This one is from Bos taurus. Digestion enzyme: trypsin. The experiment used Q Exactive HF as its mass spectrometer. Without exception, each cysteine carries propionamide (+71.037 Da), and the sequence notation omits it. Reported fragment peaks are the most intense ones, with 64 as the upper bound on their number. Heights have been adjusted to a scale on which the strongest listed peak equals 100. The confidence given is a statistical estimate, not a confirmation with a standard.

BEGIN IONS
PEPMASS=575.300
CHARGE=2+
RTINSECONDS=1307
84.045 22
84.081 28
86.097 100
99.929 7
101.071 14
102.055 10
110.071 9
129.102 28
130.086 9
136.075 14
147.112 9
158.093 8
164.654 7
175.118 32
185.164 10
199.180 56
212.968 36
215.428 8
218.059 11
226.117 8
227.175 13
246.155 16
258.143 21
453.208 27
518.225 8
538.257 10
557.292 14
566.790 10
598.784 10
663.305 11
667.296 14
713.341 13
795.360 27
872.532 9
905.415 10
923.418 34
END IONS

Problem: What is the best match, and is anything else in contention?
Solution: IIQQEYEAR
Probability correct: 0.99
Competing matches: -

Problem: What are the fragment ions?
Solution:
y_1	175.118
y_2	246.155
y_4	538.257
y_5	667.296
y_6	795.360
y_7	923.418
b_2	227.175
y_1-NH3	158.093
y_7-H2O	905.415
y_7-H2O++	453.208
a_2	199.180
Imm-E-H2O	84.045
Imm-L/I	86.097
Imm-Q	101.071
Imm-E	102.055
Imm-Y	136.075

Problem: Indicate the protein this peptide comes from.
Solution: TBC1 domain family member 12 (TBC1D12, A0A3Q1MHW6), residues 349 to 357.

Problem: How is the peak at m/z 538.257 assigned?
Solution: The peak at m/z 538.257 is y_4: the last 4 residues (YEAR), charge 1+.

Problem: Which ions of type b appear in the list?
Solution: b2.

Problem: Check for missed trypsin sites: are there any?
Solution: None were missed.